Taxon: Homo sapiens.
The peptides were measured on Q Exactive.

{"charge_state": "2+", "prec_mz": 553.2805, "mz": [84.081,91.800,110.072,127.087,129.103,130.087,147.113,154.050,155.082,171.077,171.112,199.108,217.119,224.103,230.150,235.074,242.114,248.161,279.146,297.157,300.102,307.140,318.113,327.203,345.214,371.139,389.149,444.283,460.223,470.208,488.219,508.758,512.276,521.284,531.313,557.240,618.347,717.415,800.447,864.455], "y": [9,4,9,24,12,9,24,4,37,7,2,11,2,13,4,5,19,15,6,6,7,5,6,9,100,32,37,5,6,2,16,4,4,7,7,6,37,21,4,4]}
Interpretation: (ac)-AGSMVSSVPTK, probability 0.99
PTMs: acetylation on the N-terminus; Theoretical neutral mass: 1104.5485 Da; Precursor mass error: -1.9 ppm; Share of listed intensity explained: 69%; Observed mass: 1104.546 Da; Residues the ladder does not order: A1-G2, S3-M4
Peak annotations: 84.081 -> imm K-NH3, 129.103 -> y1-H2O, 130.087 -> y1-NH3, 147.113 -> y1, 171.077 -> b2, 171.112 -> PT-CO internal, 199.108 -> PT internal, 230.150 -> y2-H2O, 248.161 -> y2, 327.203 -> y3-H2O, 345.214 -> y3, 371.139 -> b4-H2O, 389.149 -> b4, 444.283 -> y4, 460.223 -> a5, 470.208 -> b5-H2O, 488.219 -> b5, 531.313 -> y5, 557.240 -> b6-H2O, 618.347 -> y6, 717.415 -> y7